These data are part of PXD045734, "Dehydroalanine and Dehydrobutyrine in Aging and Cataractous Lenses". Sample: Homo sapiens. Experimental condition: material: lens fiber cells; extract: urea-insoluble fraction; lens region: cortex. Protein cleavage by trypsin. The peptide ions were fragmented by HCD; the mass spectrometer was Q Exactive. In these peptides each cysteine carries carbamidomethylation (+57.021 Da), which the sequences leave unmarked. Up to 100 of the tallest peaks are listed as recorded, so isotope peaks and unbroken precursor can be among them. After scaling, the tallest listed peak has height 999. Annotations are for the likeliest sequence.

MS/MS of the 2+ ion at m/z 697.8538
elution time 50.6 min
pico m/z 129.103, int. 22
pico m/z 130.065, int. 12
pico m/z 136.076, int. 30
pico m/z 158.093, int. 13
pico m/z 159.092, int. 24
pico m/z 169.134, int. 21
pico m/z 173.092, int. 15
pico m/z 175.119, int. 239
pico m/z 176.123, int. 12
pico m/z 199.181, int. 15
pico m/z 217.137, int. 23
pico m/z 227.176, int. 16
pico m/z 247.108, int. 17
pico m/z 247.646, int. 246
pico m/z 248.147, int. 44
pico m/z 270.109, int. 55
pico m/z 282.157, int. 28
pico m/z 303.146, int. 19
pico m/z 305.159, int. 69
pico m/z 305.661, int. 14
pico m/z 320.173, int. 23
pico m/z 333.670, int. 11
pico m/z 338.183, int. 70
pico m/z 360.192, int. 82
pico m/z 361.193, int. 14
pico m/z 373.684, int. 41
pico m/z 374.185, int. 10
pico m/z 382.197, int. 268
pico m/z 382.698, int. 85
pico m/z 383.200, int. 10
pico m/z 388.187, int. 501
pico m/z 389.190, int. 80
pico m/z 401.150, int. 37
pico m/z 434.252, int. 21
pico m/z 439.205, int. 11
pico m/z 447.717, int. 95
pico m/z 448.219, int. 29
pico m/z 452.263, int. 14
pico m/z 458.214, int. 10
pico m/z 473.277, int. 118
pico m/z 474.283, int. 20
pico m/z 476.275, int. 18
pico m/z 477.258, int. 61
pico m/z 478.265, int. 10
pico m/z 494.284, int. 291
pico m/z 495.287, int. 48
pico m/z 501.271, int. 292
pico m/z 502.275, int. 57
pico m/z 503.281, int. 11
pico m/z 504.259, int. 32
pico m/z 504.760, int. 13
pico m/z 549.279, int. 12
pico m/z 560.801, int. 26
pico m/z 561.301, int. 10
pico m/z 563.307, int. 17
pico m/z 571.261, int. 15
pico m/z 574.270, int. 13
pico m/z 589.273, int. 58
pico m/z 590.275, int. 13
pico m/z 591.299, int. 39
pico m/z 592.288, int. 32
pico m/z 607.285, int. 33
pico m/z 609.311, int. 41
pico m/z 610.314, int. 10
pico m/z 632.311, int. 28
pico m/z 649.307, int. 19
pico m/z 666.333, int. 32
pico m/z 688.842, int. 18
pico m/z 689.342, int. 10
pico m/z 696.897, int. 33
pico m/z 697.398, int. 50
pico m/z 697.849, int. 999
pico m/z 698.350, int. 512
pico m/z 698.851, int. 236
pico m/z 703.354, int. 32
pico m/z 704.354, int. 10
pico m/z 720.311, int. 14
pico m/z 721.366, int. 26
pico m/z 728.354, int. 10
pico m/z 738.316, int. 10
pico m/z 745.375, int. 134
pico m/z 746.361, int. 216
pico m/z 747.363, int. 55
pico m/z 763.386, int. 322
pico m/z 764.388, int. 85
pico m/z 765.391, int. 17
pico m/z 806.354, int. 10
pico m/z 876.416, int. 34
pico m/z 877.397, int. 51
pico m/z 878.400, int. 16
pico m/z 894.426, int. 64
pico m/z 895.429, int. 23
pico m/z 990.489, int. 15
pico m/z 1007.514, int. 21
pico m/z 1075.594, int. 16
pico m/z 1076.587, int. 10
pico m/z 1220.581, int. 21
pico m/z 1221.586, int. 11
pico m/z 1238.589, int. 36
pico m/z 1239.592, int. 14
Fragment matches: 175.12 y1 | 494.28 y3 | 609.31 y4 | 666.33 y5 | 333.67 y5(2+) | 763.39 y6 | 382.20 y6(2+) | 894.43 y7 | 447.72 y7(2+) | 1007.51 y8 | 504.26 y8(2+) | 560.80 y9(2+) | 388.19 b3 | 501.27 b4 | 632.31 b5 | 1220.58 b10 | 158.09 y1-NH3 | 476.28 y3-H2O | 477.26 y3-NH3 | 591.30 y4-H2O | 592.29 y4-NH3 | 649.31 y5-NH3 | 745.38 y6-H2O | 746.36 y6-NH3 | 373.68 y6-NH3(2+) | 876.42 y7-H2O | 877.40 y7-NH3 | 439.21 y7-NH3(2+) | 990.49 y8-NH3 | 247.11 a2 | 360.19 a3 | 473.28 a4 | 688.84 precursor-H2O(2+) | 697.85 precursor(2+) | 199.18 internal LL-CO | 227.18 internal LL | 270.11 internal PGD | 320.17 internal YR | 401.15 internal MPGD | 589.27 internal PGDYR | 136.08 imm(Y) | 176.12 y1 iso1 | 361.19 a3 iso1 | 374.19 y6-NH3(2+) iso1 | 382.70 y6(2+) iso1 | 383.20 y6(2+) iso2 | 389.19 b3 iso1 | 448.22 y7(2+) iso1 | 474.28 a4 iso1 | 478.27 y3-NH3 iso1 | 495.29 y3 iso1 | 502.28 b4 iso1 | 503.28 b4 iso2 | 504.76 y8(2+) iso1 | 561.30 y9(2+) iso1 | 590.28 internal PGDYR iso1 | 610.31 y4 iso1 | 689.34 precursor-H2O(2+) iso1 | 698.35 precursor(2+) iso1 | 698.85 precursor(2+) iso2 | 747.36 y6-NH3 iso1 | 764.39 y6 iso1 | 765.39 y6 iso2 | 878.40 y7-NH3 iso1 | 895.43 y7 iso1 | 1221.59 b10 iso1
Rank 1: (pyro)-QYLLMPGDYRR 0.99
Theoretical neutral mass: 1393.6813 Da; Error: +8.4 ppm; Matched intensity: 85%; Backbone bonds with an ion: 8 of 10; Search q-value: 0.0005; Protein match: Gamma-crystallin D (CRYGD, P07320); Neutral mass: 1393.693 Da